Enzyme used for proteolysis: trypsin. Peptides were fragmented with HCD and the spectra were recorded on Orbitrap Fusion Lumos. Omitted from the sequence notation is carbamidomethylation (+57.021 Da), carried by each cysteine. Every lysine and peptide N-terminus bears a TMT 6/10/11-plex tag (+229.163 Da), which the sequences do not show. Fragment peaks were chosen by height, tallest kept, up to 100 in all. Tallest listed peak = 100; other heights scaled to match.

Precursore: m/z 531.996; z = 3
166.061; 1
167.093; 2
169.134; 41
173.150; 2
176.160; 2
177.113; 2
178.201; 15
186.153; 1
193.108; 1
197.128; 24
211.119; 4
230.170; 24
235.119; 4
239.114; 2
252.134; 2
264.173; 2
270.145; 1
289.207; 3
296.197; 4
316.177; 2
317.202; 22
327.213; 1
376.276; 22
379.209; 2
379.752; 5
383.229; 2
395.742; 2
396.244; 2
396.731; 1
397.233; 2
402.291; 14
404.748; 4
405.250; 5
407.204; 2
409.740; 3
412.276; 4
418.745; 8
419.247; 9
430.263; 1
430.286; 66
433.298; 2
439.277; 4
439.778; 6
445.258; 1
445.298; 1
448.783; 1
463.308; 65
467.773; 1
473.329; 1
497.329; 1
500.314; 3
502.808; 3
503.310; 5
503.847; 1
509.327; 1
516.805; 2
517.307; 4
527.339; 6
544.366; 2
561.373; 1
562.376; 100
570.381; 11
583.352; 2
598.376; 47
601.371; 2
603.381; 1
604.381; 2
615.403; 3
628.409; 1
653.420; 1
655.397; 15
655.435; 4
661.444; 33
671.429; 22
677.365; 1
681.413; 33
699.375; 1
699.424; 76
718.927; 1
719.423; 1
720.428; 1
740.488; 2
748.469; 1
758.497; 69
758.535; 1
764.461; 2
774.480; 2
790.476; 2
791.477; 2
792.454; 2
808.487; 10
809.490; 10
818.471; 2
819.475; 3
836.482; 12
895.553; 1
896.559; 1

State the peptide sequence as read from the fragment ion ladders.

Neutral precursor mass: 1592.966 Da, from m/z 531.996 at charge 3+.

y ions read from the C-terminal end; the starting point is water plus a proton (19.018):
y1 376.276: +357.258 = K(+229.16)
y2 463.308: +87.032 = S
y3 562.376: +99.068 = V
y4 661.444: +99.068 = V
y5 758.497: +97.053 = P
y6 895.553: +137.056 = H
Whole peptide (MH+) minus the last y ion: 698.42 = a gap that this step does not resolve

b series, N-terminal residue first, counted from a proton (1.007):
b1 317.202: +316.195 = S with the terminal +229.16
b2 430.286: +113.084 = L/I
b3 527.339: +97.053 = P
b4 598.376: +71.037 = A
b5 699.424: +101.048 = T
b6 836.482: +137.058 = H

The match is SLPATHPVVSK (calculated mass 1592.966 Da). The steps do not tell L from I, so the letters chosen there are not shown by the ladders.

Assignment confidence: 99%
Annotated peaks: 376.276: y1; 463.308: y2; 562.376: y3; 661.444: y4; 758.497: y5; 379.752: y5(2+); 895.553: y6; 317.202: b1; 430.286: b2; 527.339: b3; 598.376: b4; 699.424: b5; 836.482: b6; 418.745: b6(2+); 516.805: b8(2+); 445.298: y2-H2O; 544.366: y3-H2O; 740.488: y5-H2O; 439.277: y6-H2O(2+); 412.276: b2-H2O; 509.327: b3-H2O; 681.413: b5-H2O; 818.471: b6-H2O; 409.740: b6-H2O(2+); 289.207: a1; 402.291: a2; 570.381: a4; 671.429: a5; 808.487: a6; 169.134: PV-CO internal; 197.128: PV internal; 211.119: TH-CO internal; 235.119: HP internal; 239.114: TH internal; 252.134: PAT-H2O internal; 270.145: PAT internal; 296.197: PVV internal; 383.229: LPAT internal; 407.204: PATH internal; 230.170: whole tag; 809.490: a6 iso1; 896.559: y6 iso1